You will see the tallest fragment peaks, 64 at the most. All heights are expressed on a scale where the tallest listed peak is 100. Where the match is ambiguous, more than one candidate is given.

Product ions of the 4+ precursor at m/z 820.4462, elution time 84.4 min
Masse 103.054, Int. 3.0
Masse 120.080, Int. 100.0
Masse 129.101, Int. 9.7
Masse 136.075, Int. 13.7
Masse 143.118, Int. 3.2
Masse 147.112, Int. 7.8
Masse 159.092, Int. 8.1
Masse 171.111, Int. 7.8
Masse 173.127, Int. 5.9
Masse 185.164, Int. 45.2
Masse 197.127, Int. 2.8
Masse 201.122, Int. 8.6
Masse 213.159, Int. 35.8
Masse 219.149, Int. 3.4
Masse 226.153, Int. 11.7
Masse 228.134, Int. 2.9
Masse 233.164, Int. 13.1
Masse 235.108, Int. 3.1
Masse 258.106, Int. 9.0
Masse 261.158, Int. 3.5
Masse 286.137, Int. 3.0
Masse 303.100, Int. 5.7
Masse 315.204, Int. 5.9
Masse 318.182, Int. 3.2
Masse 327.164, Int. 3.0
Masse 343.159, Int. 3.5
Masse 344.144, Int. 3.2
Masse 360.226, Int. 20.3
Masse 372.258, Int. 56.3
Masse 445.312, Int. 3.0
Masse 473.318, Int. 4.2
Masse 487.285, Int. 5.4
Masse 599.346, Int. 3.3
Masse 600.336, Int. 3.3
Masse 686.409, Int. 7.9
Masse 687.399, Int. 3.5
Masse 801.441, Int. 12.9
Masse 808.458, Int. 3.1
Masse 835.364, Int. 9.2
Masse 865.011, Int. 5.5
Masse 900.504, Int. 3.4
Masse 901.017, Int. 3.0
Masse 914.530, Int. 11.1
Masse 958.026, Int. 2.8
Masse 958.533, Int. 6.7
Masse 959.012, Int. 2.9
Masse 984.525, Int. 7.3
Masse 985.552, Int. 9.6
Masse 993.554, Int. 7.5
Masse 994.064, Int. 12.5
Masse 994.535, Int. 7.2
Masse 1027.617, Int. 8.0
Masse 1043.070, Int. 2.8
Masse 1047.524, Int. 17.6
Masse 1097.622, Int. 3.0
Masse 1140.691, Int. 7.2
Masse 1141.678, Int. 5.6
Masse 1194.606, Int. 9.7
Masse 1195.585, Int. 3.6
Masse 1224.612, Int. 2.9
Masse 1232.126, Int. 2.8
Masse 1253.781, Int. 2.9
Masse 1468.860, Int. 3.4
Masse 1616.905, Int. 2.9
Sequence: IVFLGSSIDDFVADAIM[Oxidation]SQLLLLDAKDPKK [99%]
Explained intensity: 80%
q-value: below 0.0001
Residues the ladder does not order: I1-V2, G5-D10, S18-Q19, A25-K26, P28-K29
Fragment assignments:
120.080: Imm-F
129.101: y1-H2O
143.118: internal-LG-CO
147.112: y1
171.111: internal-LG
173.127: internal-SI-CO
185.164: a2
201.122: internal-SI
213.159: b2
226.153: internal-PK
233.164: internal-FL-CO
258.106: internal-ADA
261.158: internal-FL
286.137: internal-VAD
318.182: internal-FLG
344.144: internal-IDD
360.226: b3
372.258: y3
445.312: a4
473.318: b4
487.285: y4
599.346: b6-H2O
686.409: y6
801.441: y7
808.458: y14^2+
865.011: y15^2+
900.504: y16^2+
914.530: y8
958.026: y17^2+
984.525: y18-H2O^2+
993.554: y18^2+
994.064: y18^2+ iso1
1027.617: y9
1043.070: y19^2+
1047.524: b10
1140.691: y10
1194.606: b11
1253.781: y11
1468.860: y13

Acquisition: Sample species: Arabidopsis thaliana. Recorded for this sample: strain: Col-0; material: seedling nuclei; time: 15-day-old seedlings; medium: MS medium with 1% sucrose; extract: nuclear protein extract. Protein cleavage by trypsin. MS used: Q Exactive Plus.